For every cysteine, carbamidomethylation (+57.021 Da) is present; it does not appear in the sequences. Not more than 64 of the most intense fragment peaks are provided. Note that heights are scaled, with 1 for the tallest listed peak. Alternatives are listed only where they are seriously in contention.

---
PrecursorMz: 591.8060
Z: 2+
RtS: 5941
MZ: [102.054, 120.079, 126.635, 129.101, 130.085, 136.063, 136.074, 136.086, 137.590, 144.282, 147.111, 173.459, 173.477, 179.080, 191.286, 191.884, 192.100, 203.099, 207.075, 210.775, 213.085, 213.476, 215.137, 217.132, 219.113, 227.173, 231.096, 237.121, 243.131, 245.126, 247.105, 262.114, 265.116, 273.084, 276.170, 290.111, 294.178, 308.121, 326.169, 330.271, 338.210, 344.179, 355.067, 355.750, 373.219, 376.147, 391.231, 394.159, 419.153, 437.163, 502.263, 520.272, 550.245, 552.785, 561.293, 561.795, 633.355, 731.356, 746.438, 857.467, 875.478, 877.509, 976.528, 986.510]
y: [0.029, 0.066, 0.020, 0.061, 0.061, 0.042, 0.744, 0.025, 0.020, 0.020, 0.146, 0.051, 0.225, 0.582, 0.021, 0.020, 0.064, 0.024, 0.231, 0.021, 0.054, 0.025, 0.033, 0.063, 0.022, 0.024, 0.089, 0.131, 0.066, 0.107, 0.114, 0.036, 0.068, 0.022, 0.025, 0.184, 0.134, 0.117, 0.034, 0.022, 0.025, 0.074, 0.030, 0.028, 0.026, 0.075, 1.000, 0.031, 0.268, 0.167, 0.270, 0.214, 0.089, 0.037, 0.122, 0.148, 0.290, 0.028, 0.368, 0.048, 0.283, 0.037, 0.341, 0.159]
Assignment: (carb)-YTELLEPFK
How sure: 90%
PTMs: carbamylation on the N-terminus; Formula: C56H83N11O17; Intensity explained: 79%; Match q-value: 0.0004; Order not fixed by the main ion series: none
What each peak is:
391.231 → y3+
136.074 → imm(Y)
179.080 → a1+
746.438 → y6+
976.528 → y8+
633.355 → y5+
875.478 → y7+
502.263 → y4-H2O+
419.153 → b3-H2O+
207.075 → b1+
520.272 → y4+
290.111 → b2-H2O+
437.163 → b3+
147.111 → y1+
294.178 → y2+
308.121 → b2+
245.126 → int(PF)
550.245 → b4+
231.096 → int(TE)
344.179 → int(TEL)
243.131 → int(EL)
120.079 → imm(F)
217.132 → int(PF-CO)
130.085 → y1-NH3+
129.101 → y1-H2O+
213.085 → int(TE-H2O)
857.467 → y7-H2O+
326.169 → int(TEL-H2O)
215.137 → int(EL-CO)
102.054 → imm(E)
373.219 → y3-H2O+
276.170 → y2-H2O+
203.099 → int(TE-CO)
227.173 → int(LL)

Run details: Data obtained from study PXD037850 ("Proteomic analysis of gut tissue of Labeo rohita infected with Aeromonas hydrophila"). Organism: Labeo rohita. Conditions of this sample: material: intestine tissue; treatment: vehicle (PBS injection); time: 48 hours post infection. Enzymatic digestion was performed using trypsin. The spectra come from Orbitrap Fusion, and fragmentation was by HCD.